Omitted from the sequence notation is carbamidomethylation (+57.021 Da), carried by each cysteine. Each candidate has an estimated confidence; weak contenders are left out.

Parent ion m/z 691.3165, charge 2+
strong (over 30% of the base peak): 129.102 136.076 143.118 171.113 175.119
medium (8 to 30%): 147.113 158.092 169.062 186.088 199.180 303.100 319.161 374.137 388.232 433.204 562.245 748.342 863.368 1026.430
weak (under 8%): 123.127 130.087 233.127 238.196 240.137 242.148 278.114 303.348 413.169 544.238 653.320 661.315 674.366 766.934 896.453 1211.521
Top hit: AVANYDSVENGDK
Confidence in the match: 0.99
Other contenders: none found
Modified residues: none
Elemental formula: C57H88N16O24
Calculated mass: 1380.6157 Da
Matched intensity: 72%
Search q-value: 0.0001
From protein: Peroxisomal hydratase-dehydrogenase-epimerase (fox-2, Q01373)
Protein's organism: Neurospora crassa
Precursor neutral mass: 1380.618 Da
Explained peaks:
m/z 147.11: y1 +K
m/z 319.16: y3 +GD
m/z 433.20: y4 +N
m/z 562.25: y5 +E
m/z 661.32: y6 +V
m/z 748.34: y7 +S
m/z 863.37: y8 +D
m/z 1026.43: y9 +Y
m/z 1211.52: y11 +AN
m/z 171.11: b2 +AV
m/z 242.15: b3 +A
m/z 129.10: y1-18
m/z 130.09: y1-17
m/z 544.24: y5-18
m/z 143.12: a2
m/z 158.09: int AN-28
m/z 186.09: int AN
m/z 278.11: int NY
m/z 136.08: imm Y

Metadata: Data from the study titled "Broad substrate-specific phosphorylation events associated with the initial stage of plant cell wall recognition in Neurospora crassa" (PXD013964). The biological material was derived from Neurospora crassa. Conditions of this sample: strain: FGSC 2489; genotype: wild type; medium: Vogel's salts, pre-grown on 2% sucrose; treatment: D-galacturonic acid + L-rhamnose; dose: 1 mM each; time: 2 minute. Protein digestion was performed with trypsin. Recorded on Q Exactive.